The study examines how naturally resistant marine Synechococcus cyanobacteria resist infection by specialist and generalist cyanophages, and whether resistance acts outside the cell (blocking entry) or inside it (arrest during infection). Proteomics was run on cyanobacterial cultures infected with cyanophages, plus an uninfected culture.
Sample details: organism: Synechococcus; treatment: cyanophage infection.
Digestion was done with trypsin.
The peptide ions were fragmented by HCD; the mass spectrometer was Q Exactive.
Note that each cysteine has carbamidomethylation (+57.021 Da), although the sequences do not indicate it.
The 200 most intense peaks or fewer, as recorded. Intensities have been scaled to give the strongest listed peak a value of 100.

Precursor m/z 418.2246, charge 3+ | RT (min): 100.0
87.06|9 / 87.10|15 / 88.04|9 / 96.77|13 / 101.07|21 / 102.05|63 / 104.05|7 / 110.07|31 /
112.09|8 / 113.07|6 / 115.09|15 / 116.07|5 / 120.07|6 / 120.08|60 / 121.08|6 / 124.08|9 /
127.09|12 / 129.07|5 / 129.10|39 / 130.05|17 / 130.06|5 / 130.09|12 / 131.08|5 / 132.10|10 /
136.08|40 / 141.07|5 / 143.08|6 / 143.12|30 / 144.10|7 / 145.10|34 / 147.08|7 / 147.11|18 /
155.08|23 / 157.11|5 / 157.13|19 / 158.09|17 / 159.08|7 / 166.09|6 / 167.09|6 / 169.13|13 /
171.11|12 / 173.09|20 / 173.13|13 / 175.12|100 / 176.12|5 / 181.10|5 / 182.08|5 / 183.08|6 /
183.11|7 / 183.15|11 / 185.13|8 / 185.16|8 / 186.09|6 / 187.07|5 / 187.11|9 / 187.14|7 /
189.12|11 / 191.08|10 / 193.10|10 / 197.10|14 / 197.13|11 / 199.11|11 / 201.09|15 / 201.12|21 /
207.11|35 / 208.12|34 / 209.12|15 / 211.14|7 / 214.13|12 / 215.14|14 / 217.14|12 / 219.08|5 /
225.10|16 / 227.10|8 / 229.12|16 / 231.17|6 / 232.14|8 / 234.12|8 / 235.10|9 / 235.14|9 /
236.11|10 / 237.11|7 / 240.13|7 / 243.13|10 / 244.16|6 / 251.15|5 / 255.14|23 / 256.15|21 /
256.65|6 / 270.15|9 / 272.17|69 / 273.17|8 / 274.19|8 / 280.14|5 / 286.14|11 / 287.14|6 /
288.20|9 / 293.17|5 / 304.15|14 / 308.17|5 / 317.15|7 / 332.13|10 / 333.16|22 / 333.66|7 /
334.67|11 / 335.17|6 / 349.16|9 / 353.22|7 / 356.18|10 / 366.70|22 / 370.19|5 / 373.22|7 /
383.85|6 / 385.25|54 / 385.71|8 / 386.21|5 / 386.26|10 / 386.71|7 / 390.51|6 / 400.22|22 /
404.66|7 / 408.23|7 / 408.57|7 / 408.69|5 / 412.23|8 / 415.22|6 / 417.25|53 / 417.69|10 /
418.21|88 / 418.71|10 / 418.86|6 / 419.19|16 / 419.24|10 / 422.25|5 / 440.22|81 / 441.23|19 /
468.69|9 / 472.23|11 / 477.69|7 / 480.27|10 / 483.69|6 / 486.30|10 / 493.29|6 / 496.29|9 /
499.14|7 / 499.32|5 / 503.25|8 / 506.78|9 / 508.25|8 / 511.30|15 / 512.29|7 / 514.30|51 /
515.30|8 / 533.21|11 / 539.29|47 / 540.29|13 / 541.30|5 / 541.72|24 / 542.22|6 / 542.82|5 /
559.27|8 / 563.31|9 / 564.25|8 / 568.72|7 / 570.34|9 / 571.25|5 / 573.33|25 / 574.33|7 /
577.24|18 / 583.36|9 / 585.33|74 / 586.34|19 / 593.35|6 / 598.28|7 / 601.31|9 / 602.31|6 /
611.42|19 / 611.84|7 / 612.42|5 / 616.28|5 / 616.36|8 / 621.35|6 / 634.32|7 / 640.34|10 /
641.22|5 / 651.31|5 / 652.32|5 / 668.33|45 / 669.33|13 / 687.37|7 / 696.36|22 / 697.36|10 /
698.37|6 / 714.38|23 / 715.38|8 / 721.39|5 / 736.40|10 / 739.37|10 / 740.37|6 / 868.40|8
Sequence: GRPEVEAELPR (secure, 99%)
Chemical formula: C53H89N17O18; Termini: one end was not made by the enzyme; Residues whose order the peaks leave open: G1-R2, P3-E4
Interpreted peaks:
m/z 102.05: Imm-E
m/z 112.09: Imm-R-17
m/z 157.11: y1-18
m/z 158.09: y1-17
m/z 175.12: y1
m/z 176.12: y1 13C
m/z 197.10: b2-17
m/z 214.13: b2
m/z 255.14: y2-17
m/z 270.15: b5(2+)
m/z 272.17: y2
m/z 273.17: y2 13C
m/z 293.17: y5(2+)
m/z 334.67: b6(2+)
m/z 370.19: b7(2+)
m/z 385.25: y3
m/z 386.26: y3 13C
m/z 412.23: a4
m/z 440.22: b4
m/z 441.23: b4 13C
m/z 496.29: y4-18
m/z 514.30: y4
m/z 515.30: y4 13C
m/z 539.29: b5
m/z 540.29: b5 13C
m/z 585.33: y5
m/z 586.34: y5 13C
m/z 640.34: a6
m/z 651.31: b6-17
m/z 668.33: b6
m/z 669.33: b6 13C
m/z 696.36: y6-18
m/z 697.36: y6-18 13C
m/z 698.37: y6-18 13C2
m/z 714.38: y6
m/z 715.38: y6 13C
m/z 739.37: b7